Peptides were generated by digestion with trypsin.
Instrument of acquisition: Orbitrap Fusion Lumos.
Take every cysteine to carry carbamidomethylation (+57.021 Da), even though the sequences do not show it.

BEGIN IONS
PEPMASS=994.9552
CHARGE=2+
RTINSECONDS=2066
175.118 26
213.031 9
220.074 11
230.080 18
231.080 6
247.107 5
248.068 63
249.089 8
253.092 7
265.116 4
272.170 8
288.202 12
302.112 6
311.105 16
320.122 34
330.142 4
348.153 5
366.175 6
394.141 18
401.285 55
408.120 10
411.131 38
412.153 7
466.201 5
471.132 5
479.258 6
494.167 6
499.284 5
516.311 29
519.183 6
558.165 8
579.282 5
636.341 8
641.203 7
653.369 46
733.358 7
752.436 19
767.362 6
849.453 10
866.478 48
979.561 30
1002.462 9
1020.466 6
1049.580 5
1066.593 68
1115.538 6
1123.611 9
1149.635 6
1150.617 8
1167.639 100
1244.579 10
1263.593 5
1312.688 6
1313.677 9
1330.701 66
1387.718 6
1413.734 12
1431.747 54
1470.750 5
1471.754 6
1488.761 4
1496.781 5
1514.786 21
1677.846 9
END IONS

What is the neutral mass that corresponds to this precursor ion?
Taking the proton mass 1.00728 off the m/z and then multiplying by 2 gives 1987.896 Da.

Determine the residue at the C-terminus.
R = arginine.

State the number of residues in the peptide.
A total of 16 residues.

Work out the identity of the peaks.
  175.118 y1+
  288.202 y2+
  401.285 y3+
  516.311 y4+
  653.369 y5+
  752.436 y6+
  866.478 y7+
  979.561 y8+
  1066.593 y9+
  1167.639 y10+
  1330.701 y11+
  1431.747 y12+
  248.068 b2+
  411.131 b3+
  558.165 b4+
  499.284 y4-NH3+
  636.341 y5-NH3+
  849.453 y7-NH3+
  1149.635 y10-H2O+
  1150.617 y10-NH3+
  1312.688 y11-H2O+
  1313.677 y11-NH3+
  1413.734 y12-H2O+
  1514.786 y13-CH4SO+
  1677.846 y14-CH4SO+
  494.167 b4-CH4SO+
  641.203 b5-H2O+
  220.074 a2+
  231.080 int(M(ox)T-H2O)
  247.107 int(TY-H2O)
  249.089 int(M(ox)T)
  253.092 int(HD)
  265.116 int(TY)
  311.105 int(YM(ox))
  366.175 int(HDI)
  394.141 int(YM(ox)T-H2O)
  412.153 int(YM(ox)T)
  466.201 int(NVHD)
  471.132 int(CYM(ox))
  479.258 int(HDIL)

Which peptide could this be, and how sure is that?
1. SCYM(ox)TYTSLNVHDILR (99%)

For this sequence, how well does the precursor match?
The error is -8.7 ppm relative to the theoretical m/z of 994.9639.

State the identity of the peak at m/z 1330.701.
m/z 1330.701 is due to y11+, that is, the last 11 residues (YTSLNVHDILR), charge 1+.

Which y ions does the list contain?
y1, y2, y3, y4, y5, y6, y7, y8, y9, y10, y11 and y12.

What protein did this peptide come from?
tRNA uridine 5-carboxymethylaminomethyl modification enzyme MnmG (mnmG, A5FL86), residues 240 to 255.